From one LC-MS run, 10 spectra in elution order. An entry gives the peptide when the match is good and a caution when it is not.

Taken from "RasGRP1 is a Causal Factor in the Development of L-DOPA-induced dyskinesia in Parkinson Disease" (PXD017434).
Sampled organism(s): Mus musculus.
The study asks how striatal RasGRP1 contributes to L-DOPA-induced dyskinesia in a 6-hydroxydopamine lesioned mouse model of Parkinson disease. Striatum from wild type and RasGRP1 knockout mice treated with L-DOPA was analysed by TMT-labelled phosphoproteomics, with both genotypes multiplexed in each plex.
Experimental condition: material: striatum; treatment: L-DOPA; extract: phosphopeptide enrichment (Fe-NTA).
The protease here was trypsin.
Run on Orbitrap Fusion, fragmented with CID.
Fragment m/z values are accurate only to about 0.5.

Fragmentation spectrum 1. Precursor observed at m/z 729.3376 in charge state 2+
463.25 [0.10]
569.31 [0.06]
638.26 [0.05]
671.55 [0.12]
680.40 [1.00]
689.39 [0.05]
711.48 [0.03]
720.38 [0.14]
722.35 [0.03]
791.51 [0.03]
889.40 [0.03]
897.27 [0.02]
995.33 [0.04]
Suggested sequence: [TMT6plex]-HSDS[Phospho]GSDSK[TMT6plex]
Confidence in the match: leaning, 80%
Could also be: [TMT6plex]-HSDSGS[Phospho]DSK[TMT6plex] - doubtful, 5%
From protein: Protein bassoon (Bsn, O88737)
Annotated peaks, taking the likeliest candidate:
463.25 [0.10] y_2
569.31 [0.06] b_3
638.26 [0.05] b_4-H3PO4
671.55 [0.12] ?
680.40 [1.00] prec-H3PO4++
689.39 [0.05] ?
711.48 [0.03] ?
720.38 [0.14] prec-H2O++
722.35 [0.03] y_5
791.51 [0.03] y_6-H3PO4
889.40 [0.03] y_6
897.27 [0.02] b_7-H3PO4
995.33 [0.04] b_7

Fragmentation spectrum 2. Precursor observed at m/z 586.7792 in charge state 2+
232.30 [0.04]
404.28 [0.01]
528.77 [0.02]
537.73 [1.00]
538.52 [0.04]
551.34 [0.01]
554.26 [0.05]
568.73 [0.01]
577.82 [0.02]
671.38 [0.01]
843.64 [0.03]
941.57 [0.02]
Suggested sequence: [TMT6plex]-ISTAS[Phospho]GDGR
Confidence in the match: tentative, 40%
Could also be: [TMT6plex]-IS[Phospho]TASGDGR - doubtful, 30%; [TMT6plex]-IST[Phospho]ASGDGR - doubtful, 20%
From protein: Guanine nucleotide-binding protein G(s) subunit alpha isoforms XLas (Gnas, Q6R0H7)
Annotated peaks, taking the likeliest candidate:
232.30 [0.04] y_2
404.28 [0.01] ?
528.77 [0.02] ?
537.73 [1.00] prec-H3PO4++
538.52 [0.04] ?
551.34 [0.01] ?
554.26 [0.05] y_5-NH3
568.73 [0.01] ?
577.82 [0.02] ?
671.38 [0.01] b_5-H3PO4
843.64 [0.03] b_7-H3PO4
941.57 [0.02] b_7

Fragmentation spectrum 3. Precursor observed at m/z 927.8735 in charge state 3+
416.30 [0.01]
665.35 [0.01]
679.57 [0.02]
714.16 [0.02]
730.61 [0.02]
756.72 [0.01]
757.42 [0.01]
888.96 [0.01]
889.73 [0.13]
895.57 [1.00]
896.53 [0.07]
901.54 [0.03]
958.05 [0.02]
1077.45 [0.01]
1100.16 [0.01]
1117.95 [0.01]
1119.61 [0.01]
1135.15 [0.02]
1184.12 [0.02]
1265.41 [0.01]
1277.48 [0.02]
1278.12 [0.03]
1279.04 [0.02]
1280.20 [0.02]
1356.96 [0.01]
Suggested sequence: [TMT6plex]-ADS[Phospho]RESLK[TMT6plex]PATK[TMT6plex]PVASK[TMT6plex]
Confidence in the match: tentative, 55%
Could also be: [TMT6plex]-ADSRES[Phospho]LK[TMT6plex]PATK[TMT6plex]PVASK[TMT6plex] - doubtful, 25%; [TMT6plex]-ADSRESLK[TMT6plex]PAT[Phospho]K[TMT6plex]PVASK[TMT6plex] - doubtful, 5%
From protein: Microtubule-associated protein 1B (Map1b, P14873)
Annotated peaks, taking the likeliest candidate:
416.30 [0.01] ?
665.35 [0.01] ?
679.57 [0.02] ?
714.16 [0.02] ?
730.61 [0.02] ?
756.72 [0.01] ?
757.42 [0.01] ?
888.96 [0.01] ?
889.73 [0.13] ?
895.57 [1.00] prec-H3PO4+++
896.53 [0.07] ?
901.54 [0.03] ?
958.05 [0.02] ?
1077.45 [0.01] ?
1100.16 [0.01] ?
1117.95 [0.01] ?
1119.61 [0.01] ?
1135.15 [0.02] ?
1184.12 [0.02] ?
1265.41 [0.01] ?
1277.48 [0.02] ?
1278.12 [0.03] ?
1279.04 [0.02] ?
1280.20 [0.02] ?
1356.96 [0.01] y_9

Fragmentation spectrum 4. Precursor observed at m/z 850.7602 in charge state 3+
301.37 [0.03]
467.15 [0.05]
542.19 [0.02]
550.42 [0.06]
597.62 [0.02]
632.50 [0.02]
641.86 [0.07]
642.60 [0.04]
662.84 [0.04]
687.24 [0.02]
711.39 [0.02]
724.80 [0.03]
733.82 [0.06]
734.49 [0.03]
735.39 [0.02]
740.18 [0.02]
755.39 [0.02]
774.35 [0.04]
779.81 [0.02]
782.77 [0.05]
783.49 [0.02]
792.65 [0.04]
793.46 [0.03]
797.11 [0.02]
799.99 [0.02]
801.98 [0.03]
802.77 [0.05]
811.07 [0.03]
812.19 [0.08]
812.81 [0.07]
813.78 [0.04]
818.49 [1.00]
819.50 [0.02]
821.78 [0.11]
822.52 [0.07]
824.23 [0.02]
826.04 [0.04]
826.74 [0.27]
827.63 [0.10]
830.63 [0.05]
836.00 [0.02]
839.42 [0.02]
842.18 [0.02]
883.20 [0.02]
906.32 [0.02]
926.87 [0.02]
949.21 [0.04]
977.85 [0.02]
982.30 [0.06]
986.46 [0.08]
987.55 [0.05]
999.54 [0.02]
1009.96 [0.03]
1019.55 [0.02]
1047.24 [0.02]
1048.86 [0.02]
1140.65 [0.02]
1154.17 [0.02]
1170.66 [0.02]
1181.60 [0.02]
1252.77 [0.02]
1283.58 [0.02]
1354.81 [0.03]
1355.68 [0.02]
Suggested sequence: [TMT6plex]-MGPSSSPIPSPSPS[Phospho]PTDSK[TMT6plex]R
Confidence in the match: tentative, 40%
Could also be: [TMT6plex]-MGPSSSPIPSPS[Phospho]PSPTDSK[TMT6plex]R - tentative, 40%; another sequence or form - doubtful, 20%
Annotated peaks, taking the likeliest candidate:
301.37 [0.03] ?
467.15 [0.05] ?
542.19 [0.02] ?
550.42 [0.06] ?
597.62 [0.02] ?
632.50 [0.02] ?
641.86 [0.07] y_10-H3PO4++
642.60 [0.04] ?
662.84 [0.04] ?
687.24 [0.02] ?
711.39 [0.02] ?
724.80 [0.03] ?
733.82 [0.06] ?
734.49 [0.03] ?
735.39 [0.02] ?
740.18 [0.02] ?
755.39 [0.02] ?
774.35 [0.04] ?
779.81 [0.02] ?
782.77 [0.05] ?
783.49 [0.02] ?
792.65 [0.04] ?
793.46 [0.03] ?
797.11 [0.02] ?
799.99 [0.02] ?
801.98 [0.03] ?
802.77 [0.05] ?
811.07 [0.03] ?
812.19 [0.08] ?
812.81 [0.07] ?
813.78 [0.04] ?
818.49 [1.00] prec-H3PO4+++
819.50 [0.02] ?
821.78 [0.11] ?
822.52 [0.07] ?
824.23 [0.02] ?
826.04 [0.04] ?
826.74 [0.27] ?
827.63 [0.10] ?
830.63 [0.05] ?
836.00 [0.02] ?
839.42 [0.02] ?
842.18 [0.02] ?
883.20 [0.02] ?
906.32 [0.02] ?
926.87 [0.02] ?
949.21 [0.04] ?
977.85 [0.02] ?
982.30 [0.06] ?
986.46 [0.08] b_8
987.55 [0.05] b_8 13C
999.54 [0.02] ?
1009.96 [0.03] ?
1019.55 [0.02] ?
1047.24 [0.02] ?
1048.86 [0.02] ?
1140.65 [0.02] ?
1154.17 [0.02] ?
1170.66 [0.02] b_10
1181.60 [0.02] ?
1252.77 [0.02] ?
1283.58 [0.02] y_9
1354.81 [0.03] b_12
1355.68 [0.02] b_12 13C

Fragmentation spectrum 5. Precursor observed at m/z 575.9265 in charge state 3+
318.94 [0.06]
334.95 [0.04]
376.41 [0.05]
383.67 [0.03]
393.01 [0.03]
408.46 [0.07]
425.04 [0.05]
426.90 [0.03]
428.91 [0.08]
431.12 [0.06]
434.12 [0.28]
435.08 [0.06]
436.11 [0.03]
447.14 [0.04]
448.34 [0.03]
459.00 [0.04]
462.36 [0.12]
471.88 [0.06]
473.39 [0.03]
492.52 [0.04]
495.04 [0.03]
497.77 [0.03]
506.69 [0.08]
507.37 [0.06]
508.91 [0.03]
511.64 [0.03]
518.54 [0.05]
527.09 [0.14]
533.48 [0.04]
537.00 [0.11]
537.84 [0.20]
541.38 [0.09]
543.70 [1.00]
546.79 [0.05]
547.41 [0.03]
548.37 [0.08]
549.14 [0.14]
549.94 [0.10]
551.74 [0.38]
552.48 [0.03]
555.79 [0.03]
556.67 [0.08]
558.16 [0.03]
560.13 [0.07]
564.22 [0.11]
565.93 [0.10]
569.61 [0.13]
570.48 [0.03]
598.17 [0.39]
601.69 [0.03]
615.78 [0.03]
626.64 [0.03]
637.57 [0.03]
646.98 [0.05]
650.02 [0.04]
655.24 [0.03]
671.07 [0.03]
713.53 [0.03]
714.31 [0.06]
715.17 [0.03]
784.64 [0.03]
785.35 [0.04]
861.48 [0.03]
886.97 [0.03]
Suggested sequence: [TMT6plex]-TAS[Phospho]LTSAAS[Phospho]IDGSR
Confidence in the match: doubtful, 15%
Could also be: [TMT6plex]-TASLT[Phospho]SAAS[Phospho]IDGSR - doubtful, 15%; [TMT6plex]-TASLTS[Phospho]AAS[Phospho]IDGSR - doubtful, 15%; [TMT6plex]-TAS[Phospho]LTS[Phospho]AASIDGSR - doubtful, 15%; another sequence or form - tentative, 40%
Annotated peaks, taking the likeliest candidate:
318.94 [0.06] ?
334.95 [0.04] ?
376.41 [0.05] ?
383.67 [0.03] ?
393.01 [0.03] ?
408.46 [0.07] ?
425.04 [0.05] ?
426.90 [0.03] ?
428.91 [0.08] y_8++
431.12 [0.06] ?
434.12 [0.28] y_4
435.08 [0.06] y_4 13C
436.11 [0.03] ?
447.14 [0.04] ?
448.34 [0.03] ?
459.00 [0.04] ?
462.36 [0.12] b_7-H2O++
471.88 [0.06] ?
473.39 [0.03] ?
492.52 [0.04] ?
495.04 [0.03] ?
497.77 [0.03] ?
506.69 [0.08] b_8++
507.37 [0.06] ?
508.91 [0.03] ?
511.64 [0.03] ?
518.54 [0.05] ?
527.09 [0.14] ?
533.48 [0.04] ?
537.00 [0.11] ?
537.84 [0.20] ?
541.38 [0.09] b_9-H3PO4++ or a_3
543.70 [1.00] prec-H3PO4+++
546.79 [0.05] ?
547.41 [0.03] y_5
548.37 [0.08] ?
549.14 [0.14] ?
549.94 [0.10] ?
551.74 [0.38] ?
552.48 [0.03] ?
555.79 [0.03] ?
556.67 [0.08] ?
558.16 [0.03] ?
560.13 [0.07] ?
564.22 [0.11] ?
565.93 [0.10] ?
569.61 [0.13] ?
570.48 [0.03] ?
598.17 [0.39] b_10-H3PO4++
601.69 [0.03] ?
615.78 [0.03] ?
626.64 [0.03] ?
637.57 [0.03] ?
646.98 [0.05] ?
650.02 [0.04] ?
655.24 [0.03] ?
671.07 [0.03] ?
713.53 [0.03] ?
714.31 [0.06] y_6
715.17 [0.03] y_6 13C
784.64 [0.03] ?
785.35 [0.04] y_7
861.48 [0.03] ?
886.97 [0.03] ?

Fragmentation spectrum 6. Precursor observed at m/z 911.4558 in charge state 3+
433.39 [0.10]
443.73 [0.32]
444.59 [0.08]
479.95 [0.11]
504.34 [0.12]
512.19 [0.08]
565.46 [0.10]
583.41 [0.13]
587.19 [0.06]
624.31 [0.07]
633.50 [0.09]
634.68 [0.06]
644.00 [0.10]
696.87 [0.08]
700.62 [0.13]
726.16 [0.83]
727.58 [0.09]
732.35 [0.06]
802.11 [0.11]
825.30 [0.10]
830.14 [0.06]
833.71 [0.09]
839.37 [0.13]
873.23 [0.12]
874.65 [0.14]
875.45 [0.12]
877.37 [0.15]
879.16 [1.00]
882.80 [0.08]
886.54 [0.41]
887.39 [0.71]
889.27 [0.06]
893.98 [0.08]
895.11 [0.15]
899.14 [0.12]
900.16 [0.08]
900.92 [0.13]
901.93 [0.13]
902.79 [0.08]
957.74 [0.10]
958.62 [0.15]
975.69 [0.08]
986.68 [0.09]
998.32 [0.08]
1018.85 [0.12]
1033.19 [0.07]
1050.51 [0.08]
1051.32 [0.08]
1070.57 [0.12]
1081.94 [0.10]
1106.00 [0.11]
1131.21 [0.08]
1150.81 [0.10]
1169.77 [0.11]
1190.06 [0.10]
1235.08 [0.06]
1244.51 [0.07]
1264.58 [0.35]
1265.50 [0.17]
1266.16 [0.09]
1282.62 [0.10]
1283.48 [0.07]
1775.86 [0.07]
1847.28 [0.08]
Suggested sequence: [TMT6plex]-SQGGGDSVS[Phospho]PTPPEGLAPGVEAGK[TMT6plex]
Confidence in the match: tentative, 60%
Could also be: [TMT6plex]-SQGGGDS[Phospho]VSPTPPEGLAPGVEAGK[TMT6plex] - doubtful, 20%; [TMT6plex]-S[Phospho]QGGGDSVSPTPPEGLAPGVEAGK[TMT6plex] - doubtful, 5%; another sequence or form - doubtful, 15%
From protein: Active breakpoint cluster region-related protein (Abr, Q5SSL4)
Annotated peaks, taking the likeliest candidate:
433.39 [0.10] y_2
443.73 [0.32] y_7++
444.59 [0.08] ?
479.95 [0.11] ?
504.34 [0.12] y_3
512.19 [0.08] ?
565.46 [0.10] ?
583.41 [0.13] ?
587.19 [0.06] ?
624.31 [0.07] ?
633.50 [0.09] y_4
634.68 [0.06] ?
644.00 [0.10] ?
696.87 [0.08] ?
700.62 [0.13] ?
726.16 [0.83] y_13++
727.58 [0.09] ?
732.35 [0.06] y_5
802.11 [0.11] ?
825.30 [0.10] y_15++
830.14 [0.06] ?
833.71 [0.09] ?
839.37 [0.13] b_16-H3PO4++
873.23 [0.12] ?
874.65 [0.14] ?
875.45 [0.12] ?
877.37 [0.15] ?
879.16 [1.00] prec-H3PO4+++
882.80 [0.08] ?
886.54 [0.41] y_7
887.39 [0.71] ?
889.27 [0.06] ?
893.98 [0.08] ?
895.11 [0.15] ?
899.14 [0.12] ?
900.16 [0.08] ?
900.92 [0.13] ?
901.93 [0.13] ?
902.79 [0.08] ?
957.74 [0.10] y_8
958.62 [0.15] ?
975.69 [0.08] ?
986.68 [0.09] ?
998.32 [0.08] ?
1018.85 [0.12] ?
1033.19 [0.07] ?
1050.51 [0.08] ?
1051.32 [0.08] ?
1070.57 [0.12] y_9
1081.94 [0.10] ?
1106.00 [0.11] b_21-H2O++
1131.21 [0.08] ?
1150.81 [0.10] b_22++
1169.77 [0.11] ?
1190.06 [0.10] ?
1235.08 [0.06] ?
1244.51 [0.07] ?
1264.58 [0.35] b_11-H2O
1265.50 [0.17] b_11-H2O 13C
1266.16 [0.09] ?
1282.62 [0.10] b_11
1283.48 [0.07] b_11 13C
1775.86 [0.07] b_16
1847.28 [0.08] ?

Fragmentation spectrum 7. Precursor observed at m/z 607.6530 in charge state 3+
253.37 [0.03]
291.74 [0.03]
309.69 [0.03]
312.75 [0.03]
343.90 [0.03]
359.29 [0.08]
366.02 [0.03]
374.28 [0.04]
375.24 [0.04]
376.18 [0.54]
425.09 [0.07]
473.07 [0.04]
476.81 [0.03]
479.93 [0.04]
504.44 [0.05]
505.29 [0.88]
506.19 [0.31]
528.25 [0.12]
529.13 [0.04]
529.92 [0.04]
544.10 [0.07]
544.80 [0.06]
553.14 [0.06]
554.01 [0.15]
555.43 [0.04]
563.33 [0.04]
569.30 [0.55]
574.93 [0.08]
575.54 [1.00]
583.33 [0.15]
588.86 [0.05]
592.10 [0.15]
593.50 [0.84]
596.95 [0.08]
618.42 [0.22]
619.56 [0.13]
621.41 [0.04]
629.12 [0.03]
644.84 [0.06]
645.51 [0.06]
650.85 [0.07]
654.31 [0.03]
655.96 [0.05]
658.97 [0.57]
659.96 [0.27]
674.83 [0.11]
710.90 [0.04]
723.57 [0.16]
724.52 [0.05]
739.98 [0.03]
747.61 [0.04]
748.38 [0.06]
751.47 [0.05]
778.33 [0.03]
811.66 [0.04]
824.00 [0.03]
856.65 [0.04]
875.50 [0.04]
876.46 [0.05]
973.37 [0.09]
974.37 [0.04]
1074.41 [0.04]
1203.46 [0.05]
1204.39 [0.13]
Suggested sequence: [TMT6plex]-LTNTS[Phospho]FTEIEK[TMT6plex]
Confidence in the match: tentative, 45%
Could also be: [TMT6plex]-LTNT[Phospho]SFTEIEK[TMT6plex] - tentative, 40%; [TMT6plex]-LT[Phospho]NTSFTEIEK[TMT6plex] - doubtful, 10%
From protein: ADP-ribosylation factor GTPase-activating protein 3 (Arfgap3, Q9D8S3)
Annotated peaks, taking the likeliest candidate:
253.37 [0.03] ?
291.74 [0.03] ?
309.69 [0.03] y_3++
312.75 [0.03] ?
343.90 [0.03] ?
359.29 [0.08] ?
366.02 [0.03] ?
374.28 [0.04] y_4++
375.24 [0.04] ?
376.18 [0.54] y_1
425.09 [0.07] ?
473.07 [0.04] ?
476.81 [0.03] ?
479.93 [0.04] ?
504.44 [0.05] ?
505.29 [0.88] y_2
506.19 [0.31] y_2 13C
528.25 [0.12] ?
529.13 [0.04] ?
529.92 [0.04] ?
544.10 [0.07] ?
544.80 [0.06] ?
553.14 [0.06] b_8-H3PO4++
554.01 [0.15] ?
555.43 [0.04] ?
563.33 [0.04] ?
569.30 [0.55] ?
574.93 [0.08] prec-H3PO4+++
575.54 [1.00] ?
583.33 [0.15] y_8-H3PO4++
588.86 [0.05] ?
592.10 [0.15] ?
593.50 [0.84] b_8-H2O++
596.95 [0.08] ?
618.42 [0.22] y_3
619.56 [0.13] ?
621.41 [0.04] ?
629.12 [0.03] ?
644.84 [0.06] ?
645.51 [0.06] ?
650.85 [0.07] ?
654.31 [0.03] ?
655.96 [0.05] ?
658.97 [0.57] b_9++
659.96 [0.27] ?
674.83 [0.11] b_10-H3PO4++
710.90 [0.04] ?
723.57 [0.16] b_10++
724.52 [0.05] ?
739.98 [0.03] y_10++
747.61 [0.04] ?
748.38 [0.06] ?
751.47 [0.05] ?
778.33 [0.03] ?
811.66 [0.04] ?
824.00 [0.03] ?
856.65 [0.04] ?
875.50 [0.04] b_6-H3PO4
876.46 [0.05] ?
973.37 [0.09] b_6
974.37 [0.04] b_6 13C
1074.41 [0.04] b_7
1203.46 [0.05] b_8
1204.39 [0.13] ?

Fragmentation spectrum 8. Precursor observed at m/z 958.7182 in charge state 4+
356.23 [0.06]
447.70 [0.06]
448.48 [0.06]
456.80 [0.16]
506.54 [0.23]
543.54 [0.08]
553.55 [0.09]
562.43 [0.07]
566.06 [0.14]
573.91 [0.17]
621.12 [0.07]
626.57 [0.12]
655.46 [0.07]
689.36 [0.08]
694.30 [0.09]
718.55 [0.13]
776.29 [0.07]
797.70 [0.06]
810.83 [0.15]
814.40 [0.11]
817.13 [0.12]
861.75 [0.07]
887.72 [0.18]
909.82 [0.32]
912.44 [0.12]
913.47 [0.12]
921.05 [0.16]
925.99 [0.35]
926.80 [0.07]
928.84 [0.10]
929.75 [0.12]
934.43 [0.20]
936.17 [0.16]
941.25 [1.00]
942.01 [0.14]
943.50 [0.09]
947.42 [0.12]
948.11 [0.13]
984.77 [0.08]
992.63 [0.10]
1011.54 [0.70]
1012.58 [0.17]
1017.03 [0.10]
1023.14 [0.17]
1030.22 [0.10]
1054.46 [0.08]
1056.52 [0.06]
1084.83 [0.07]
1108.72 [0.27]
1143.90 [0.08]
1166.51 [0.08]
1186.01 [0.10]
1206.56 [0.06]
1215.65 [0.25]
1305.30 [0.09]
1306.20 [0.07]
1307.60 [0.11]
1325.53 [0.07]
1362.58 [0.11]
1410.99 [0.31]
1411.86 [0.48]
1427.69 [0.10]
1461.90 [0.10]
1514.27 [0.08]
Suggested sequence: [TMT6plex]-SPPDQSAVPNT[Phospho]PPSTPVK[TMT6plex]LEEDLPQEPTS[Phospho]R
Confidence in the match: doubtful, 25%
Could also be: [TMT6plex]-SPPDQSAVPNTPPST[Phospho]PVK[TMT6plex]LEEDLPQEPTS[Phospho]R - doubtful, 20%; [TMT6plex]-SPPDQSAVPNT[Phospho]PPSTPVK[TMT6plex]LEEDLPQEPT[Phospho]SR - doubtful, 10%; [TMT6plex]-SPPDQSAVPNTPPS[Phospho]TPVK[TMT6plex]LEEDLPQEPTS[Phospho]R - doubtful, 10%; another sequence or form - doubtful, 35%
Annotated peaks, taking the likeliest candidate:
356.23 [0.06] ?
447.70 [0.06] y_7++
448.48 [0.06] ?
456.80 [0.16] ?
506.54 [0.23] b_8++
543.54 [0.08] ?
553.55 [0.09] ?
562.43 [0.07] ?
566.06 [0.14] ?
573.91 [0.17] ?
621.12 [0.07] ?
626.57 [0.12] b_4 or y_10++
655.46 [0.07] ?
689.36 [0.08] ?
694.30 [0.09] ?
718.55 [0.13] ?
776.29 [0.07] ?
797.70 [0.06] ?
810.83 [0.15] y_19+++
814.40 [0.11] ?
817.13 [0.12] ?
861.75 [0.07] ?
887.72 [0.18] ?
909.82 [0.32] y_8-H3PO4
912.44 [0.12] b_7
913.47 [0.12] ?
921.05 [0.16] ?
925.99 [0.35] y_13++
926.80 [0.07] ?
928.84 [0.10] ?
929.75 [0.12] ?
934.43 [0.20] prec-H3PO4++++
936.17 [0.16] ?
941.25 [1.00] y_22+++
942.01 [0.14] ?
943.50 [0.09] ?
947.42 [0.12] ?
948.11 [0.13] ?
984.77 [0.08] ?
992.63 [0.10] ?
1011.54 [0.70] b_8
1012.58 [0.17] b_8 13C
1017.03 [0.10] ?
1023.14 [0.17] ?
1030.22 [0.10] ?
1054.46 [0.08] ?
1056.52 [0.06] ?
1084.83 [0.07] ?
1108.72 [0.27] b_9
1143.90 [0.08] ?
1166.51 [0.08] y_19-H3PO4++ or y_18++
1186.01 [0.10] ?
1206.56 [0.06] ?
1215.65 [0.25] ?
1305.30 [0.09] ?
1306.20 [0.07] ?
1307.60 [0.11] ?
1325.53 [0.07] ?
1362.58 [0.11] ?
1410.99 [0.31] y_22++
1411.86 [0.48] ?
1427.69 [0.10] ?
1461.90 [0.10] ?
1514.27 [0.08] ?

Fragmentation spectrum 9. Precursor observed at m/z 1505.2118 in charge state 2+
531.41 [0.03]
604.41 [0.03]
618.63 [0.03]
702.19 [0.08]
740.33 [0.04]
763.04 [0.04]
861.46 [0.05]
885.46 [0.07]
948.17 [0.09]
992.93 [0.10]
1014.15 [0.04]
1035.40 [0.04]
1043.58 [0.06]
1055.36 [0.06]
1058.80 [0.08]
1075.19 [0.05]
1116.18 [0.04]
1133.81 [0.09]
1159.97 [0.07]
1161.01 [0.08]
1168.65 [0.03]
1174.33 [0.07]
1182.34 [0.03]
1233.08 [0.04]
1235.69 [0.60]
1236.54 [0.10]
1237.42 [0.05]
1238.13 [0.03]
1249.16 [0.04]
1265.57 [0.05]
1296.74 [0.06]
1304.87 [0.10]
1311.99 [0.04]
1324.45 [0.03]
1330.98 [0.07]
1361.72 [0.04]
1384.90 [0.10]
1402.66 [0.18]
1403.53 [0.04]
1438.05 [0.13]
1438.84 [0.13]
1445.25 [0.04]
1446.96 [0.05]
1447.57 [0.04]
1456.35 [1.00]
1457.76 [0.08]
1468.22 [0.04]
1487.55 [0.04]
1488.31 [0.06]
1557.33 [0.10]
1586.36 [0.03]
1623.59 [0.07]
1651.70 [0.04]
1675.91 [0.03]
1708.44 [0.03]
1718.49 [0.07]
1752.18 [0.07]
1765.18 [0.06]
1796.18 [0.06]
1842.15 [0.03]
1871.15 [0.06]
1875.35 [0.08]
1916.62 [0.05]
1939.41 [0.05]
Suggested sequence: [Acetyl]-MEDIDQSSLVSSSADS[Phospho]PPRPPPAFK[TMT6plex]
Confidence in the match: confident, 98%
Formula: C124[13C]4H203N31[15N]O47PS | Cleavages seen: 7 of 24 | From protein: Reticulon-4 (Rtn4, Q99P72)
Annotated peaks:
531.41 [0.03] ?
604.41 [0.03] ?
618.63 [0.03] ?
702.19 [0.08] ?
740.33 [0.04] ?
763.04 [0.04] ?
861.46 [0.05] ?
885.46 [0.07] y_6
948.17 [0.09] b_8
992.93 [0.10] ?
1014.15 [0.04] ?
1035.40 [0.04] ?
1043.58 [0.06] ?
1055.36 [0.06] ?
1058.80 [0.08] ?
1075.19 [0.05] y_18++
1116.18 [0.04] ?
1133.81 [0.09] y_20-H3PO4++
1159.97 [0.07] ?
1161.01 [0.08] ?
1168.65 [0.03] ?
1174.33 [0.07] ?
1182.34 [0.03] ?
1233.08 [0.04] ?
1235.69 [0.60] y_9
1236.54 [0.10] y_9 13C
1237.42 [0.05] ?
1238.13 [0.03] ?
1249.16 [0.04] ?
1265.57 [0.05] ?
1296.74 [0.06] y_22++
1304.87 [0.10] y_10-H3PO4 or y_23-H3PO4++
1311.99 [0.04] ?
1324.45 [0.03] ?
1330.98 [0.07] ?
1361.72 [0.04] ?
1384.90 [0.10] ?
1402.66 [0.18] y_10
1403.53 [0.04] ?
1438.05 [0.13] ?
1438.84 [0.13] ?
1445.25 [0.04] ?
1446.96 [0.05] ?
1447.57 [0.04] ?
1456.35 [1.00] prec-H3PO4++
1457.76 [0.08] ?
1468.22 [0.04] ?
1487.55 [0.04] ?
1488.31 [0.06] ?
1557.33 [0.10] ?
1586.36 [0.03] ?
1623.59 [0.07] ?
1651.70 [0.04] ?
1675.91 [0.03] y_13
1708.44 [0.03] ?
1718.49 [0.07] ?
1752.18 [0.07] ?
1765.18 [0.06] ?
1796.18 [0.06] ?
1842.15 [0.03] ?
1871.15 [0.06] ?
1875.35 [0.08] ?
1916.62 [0.05] ?
1939.41 [0.05] ?

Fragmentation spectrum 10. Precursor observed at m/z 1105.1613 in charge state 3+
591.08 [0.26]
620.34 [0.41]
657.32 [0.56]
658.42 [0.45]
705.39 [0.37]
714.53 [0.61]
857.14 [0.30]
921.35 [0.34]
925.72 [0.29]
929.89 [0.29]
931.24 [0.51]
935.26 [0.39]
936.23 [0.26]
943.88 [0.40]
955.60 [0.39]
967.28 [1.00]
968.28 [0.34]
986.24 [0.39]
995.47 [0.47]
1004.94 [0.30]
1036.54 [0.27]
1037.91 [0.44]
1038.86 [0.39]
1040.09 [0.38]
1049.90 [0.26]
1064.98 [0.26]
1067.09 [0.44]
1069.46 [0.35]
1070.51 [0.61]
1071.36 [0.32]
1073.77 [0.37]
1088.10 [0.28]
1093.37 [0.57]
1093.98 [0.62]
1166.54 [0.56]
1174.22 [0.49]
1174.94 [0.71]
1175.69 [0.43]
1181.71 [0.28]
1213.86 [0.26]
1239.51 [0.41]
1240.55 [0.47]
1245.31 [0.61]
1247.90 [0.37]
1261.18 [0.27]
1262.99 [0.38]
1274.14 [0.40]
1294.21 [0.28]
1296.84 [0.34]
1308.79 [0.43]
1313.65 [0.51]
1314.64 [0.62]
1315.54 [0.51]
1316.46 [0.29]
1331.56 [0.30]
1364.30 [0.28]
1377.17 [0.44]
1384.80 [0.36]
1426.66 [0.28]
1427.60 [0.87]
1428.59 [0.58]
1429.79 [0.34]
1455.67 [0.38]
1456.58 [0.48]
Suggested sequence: [TMT6plex]-TS[Phospho]QQNVSNASEGSTWNPFDDDNFSK[TMT6plex]
Confidence in the match: tentative, 50%
Could also be: [TMT6plex]-TSQQNVS[Phospho]NASEGSTWNPFDDDNFSK[TMT6plex] - doubtful, 15%; [TMT6plex]-T[Phospho]SQQNVSNASEGSTWNPFDDDNFSK[TMT6plex] - doubtful, 10%; [TMT6plex]-TSQQNVSNAS[Phospho]EGSTWNPFDDDNFSK[TMT6plex] - doubtful, 10%; another sequence or form - doubtful, 15%
From protein: AP2-associated protein kinase 1 (Aak1, Q3UHJ0)
Annotated peaks, taking the likeliest candidate:
591.08 [0.26] ?
620.34 [0.41] ?
657.32 [0.56] ?
658.42 [0.45] ?
705.39 [0.37] ?
714.53 [0.61] ?
857.14 [0.30] ?
921.35 [0.34] ?
925.72 [0.29] ?
929.89 [0.29] y_14++
931.24 [0.51] ?
935.26 [0.39] ?
936.23 [0.26] ?
943.88 [0.40] b_15++
955.60 [0.39] ?
967.28 [1.00] b_6
968.28 [0.34] b_6 13C
986.24 [0.39] ?
995.47 [0.47] ?
1004.94 [0.30] ?
1036.54 [0.27] b_7-H2O
1037.91 [0.44] y_16++
1038.86 [0.39] ?
1040.09 [0.38] ?
1049.90 [0.26] b_17++
1064.98 [0.26] ?
1067.09 [0.44] ?
1069.46 [0.35] y_7
1070.51 [0.61] b_8-H3PO4
1071.36 [0.32] b_8-H3PO4 13C
1073.77 [0.37] y_17++
1088.10 [0.28] ?
1093.37 [0.57] ?
1093.98 [0.62] ?
1166.54 [0.56] ?
1174.22 [0.49] y_19++
1174.94 [0.71] ?
1175.69 [0.43] ?
1181.71 [0.28] ?
1213.86 [0.26] ?
1239.51 [0.41] b_9
1240.55 [0.47] ?
1245.31 [0.61] ?
1247.90 [0.37] ?
1261.18 [0.27] ?
1262.99 [0.38] ?
1274.14 [0.40] ?
1294.21 [0.28] ?
1296.84 [0.34] ?
1308.79 [0.43] ?
1313.65 [0.51] y_9
1314.64 [0.62] ?
1315.54 [0.51] ?
1316.46 [0.29] ?
1331.56 [0.30] ?
1364.30 [0.28] ?
1377.17 [0.44] b_23-H3PO4++
1384.80 [0.36] ?
1426.66 [0.28] ?
1427.60 [0.87] y_10
1428.59 [0.58] y_10 13C
1429.79 [0.34] ?
1455.67 [0.38] b_11
1456.58 [0.48] ?